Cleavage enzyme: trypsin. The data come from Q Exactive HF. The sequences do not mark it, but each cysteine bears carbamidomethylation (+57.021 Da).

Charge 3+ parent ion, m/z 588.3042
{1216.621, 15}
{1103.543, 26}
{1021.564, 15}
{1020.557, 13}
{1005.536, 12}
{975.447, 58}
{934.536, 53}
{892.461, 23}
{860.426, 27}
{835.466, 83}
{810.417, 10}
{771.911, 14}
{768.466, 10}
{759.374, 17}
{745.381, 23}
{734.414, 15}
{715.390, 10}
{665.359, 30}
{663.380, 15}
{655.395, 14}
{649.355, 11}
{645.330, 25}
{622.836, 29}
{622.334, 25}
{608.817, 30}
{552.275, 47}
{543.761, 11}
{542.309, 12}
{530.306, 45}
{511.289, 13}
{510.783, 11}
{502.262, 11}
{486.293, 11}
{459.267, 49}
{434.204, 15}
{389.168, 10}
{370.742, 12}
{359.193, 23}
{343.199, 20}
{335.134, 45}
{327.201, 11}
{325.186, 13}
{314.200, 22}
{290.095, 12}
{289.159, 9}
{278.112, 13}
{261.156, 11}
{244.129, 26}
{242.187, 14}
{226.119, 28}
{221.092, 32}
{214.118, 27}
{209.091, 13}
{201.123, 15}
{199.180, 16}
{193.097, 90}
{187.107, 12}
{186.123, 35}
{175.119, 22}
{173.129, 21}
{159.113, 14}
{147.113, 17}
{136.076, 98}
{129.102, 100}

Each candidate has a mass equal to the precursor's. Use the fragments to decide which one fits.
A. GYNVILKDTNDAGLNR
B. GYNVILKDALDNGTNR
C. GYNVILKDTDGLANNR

Answer: A

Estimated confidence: probable, 90%
Peak labels: 175.12 = y1, 289.16 = y2, 459.27 = y4, 530.31 = y5, 645.33 = y6, 759.37 = y7, 860.43 = y8, 975.45 = y9, 1103.54 = y10, 552.28 = y10++, 1216.62 = y11, 608.82 = y11++, 665.36 = y12++, 771.91 = y14++, 221.09 = b2, 335.13 = b3, 434.20 = b4, 543.76 = y10-NH3++, 193.10 = a2, 186.12 = internal-NV-CO, 214.12 = internal-NV, 242.19 = internal-LK, 244.13 = internal-KD, 278.11 = internal-YN, 327.20 = internal-NVI, 136.08 = imm(Y)